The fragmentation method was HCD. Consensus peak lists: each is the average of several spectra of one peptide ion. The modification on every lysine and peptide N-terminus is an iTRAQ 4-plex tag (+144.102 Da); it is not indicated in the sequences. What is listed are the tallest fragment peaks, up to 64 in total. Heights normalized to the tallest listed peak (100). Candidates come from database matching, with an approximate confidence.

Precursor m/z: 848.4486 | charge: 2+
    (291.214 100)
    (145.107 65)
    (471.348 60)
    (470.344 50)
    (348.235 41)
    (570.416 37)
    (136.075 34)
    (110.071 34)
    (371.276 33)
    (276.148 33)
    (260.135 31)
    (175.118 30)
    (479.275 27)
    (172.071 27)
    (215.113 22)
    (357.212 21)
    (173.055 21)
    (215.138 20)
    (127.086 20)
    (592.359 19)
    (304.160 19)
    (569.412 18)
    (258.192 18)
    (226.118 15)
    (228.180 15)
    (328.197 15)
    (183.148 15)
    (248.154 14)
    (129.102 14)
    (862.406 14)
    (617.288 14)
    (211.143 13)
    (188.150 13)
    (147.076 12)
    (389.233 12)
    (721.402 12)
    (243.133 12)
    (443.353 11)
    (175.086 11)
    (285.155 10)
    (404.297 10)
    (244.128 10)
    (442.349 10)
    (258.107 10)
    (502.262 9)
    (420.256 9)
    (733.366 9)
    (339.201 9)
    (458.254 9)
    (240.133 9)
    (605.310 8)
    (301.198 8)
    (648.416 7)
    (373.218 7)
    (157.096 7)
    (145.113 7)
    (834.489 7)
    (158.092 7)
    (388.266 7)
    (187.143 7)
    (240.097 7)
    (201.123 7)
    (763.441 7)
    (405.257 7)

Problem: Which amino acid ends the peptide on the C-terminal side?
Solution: Lysine, symbol K.

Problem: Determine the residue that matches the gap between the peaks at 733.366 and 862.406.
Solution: The gap equals 129.040 and corresponds to glutamate (E), which has a residue mass of 129.043.

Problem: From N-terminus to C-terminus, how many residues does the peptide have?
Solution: 12 amino acid residues.

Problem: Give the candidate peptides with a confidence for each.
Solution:
  MISEQEIELMGK (prob. 99%)

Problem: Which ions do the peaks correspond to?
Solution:
291.214 → y1
145.107 → intact tag
348.235 → y2
276.148 → b1
479.275 → y3
592.359 → y4
248.154 → a1
862.406 → b6
389.233 → b2
721.402 → y5
733.366 → b5
458.254 → b3-H2O
605.310 → b4
834.489 → y6